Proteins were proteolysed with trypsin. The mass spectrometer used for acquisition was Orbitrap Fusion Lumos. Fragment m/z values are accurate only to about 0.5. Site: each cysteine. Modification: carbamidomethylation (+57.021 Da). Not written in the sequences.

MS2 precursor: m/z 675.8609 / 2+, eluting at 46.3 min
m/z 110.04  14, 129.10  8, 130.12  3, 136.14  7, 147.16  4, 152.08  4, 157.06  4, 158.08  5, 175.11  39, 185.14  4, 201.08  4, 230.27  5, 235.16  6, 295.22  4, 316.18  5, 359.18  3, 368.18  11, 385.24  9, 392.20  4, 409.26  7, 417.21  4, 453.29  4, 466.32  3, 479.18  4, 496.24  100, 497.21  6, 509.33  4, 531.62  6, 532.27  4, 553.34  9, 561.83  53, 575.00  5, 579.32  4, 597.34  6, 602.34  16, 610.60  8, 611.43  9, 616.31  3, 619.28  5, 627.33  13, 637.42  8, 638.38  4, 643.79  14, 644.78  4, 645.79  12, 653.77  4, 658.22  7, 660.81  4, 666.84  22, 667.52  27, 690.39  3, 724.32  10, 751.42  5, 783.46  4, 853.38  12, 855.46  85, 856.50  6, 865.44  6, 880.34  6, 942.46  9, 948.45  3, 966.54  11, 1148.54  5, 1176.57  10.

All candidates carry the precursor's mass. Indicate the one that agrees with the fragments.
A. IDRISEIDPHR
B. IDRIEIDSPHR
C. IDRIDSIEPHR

B, which is IDRIEIDSPHR. Series b and y, matched ions: 10 for A, 14 for B and 9 for C.

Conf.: very strong, 99%
Fragment matches: 496.24 y4 | 855.46 b7 | 561.83 y9²⁺ | 175.11 y1 | 666.84 p-H2O²⁺ | 110.04 imm H | 627.33 b5 | 853.38 y7 | 966.54 y8 | 368.18 b3-NH3 | 1176.57 b10 | 724.32 y6 | 942.46 b8 | 385.24 b3 | 611.43 y5 | 409.26 y3 | 497.21 y4 M+1 | 856.50 b7 M+1 | 619.28 y10²⁺ | 158.08 y1-NH3 | 201.08 a2 | 157.06 y1-H2O | 295.22 y2-NH3 | 479.18 y4-NH3 | 392.20 y3-NH3 | 948.45 y8-H2O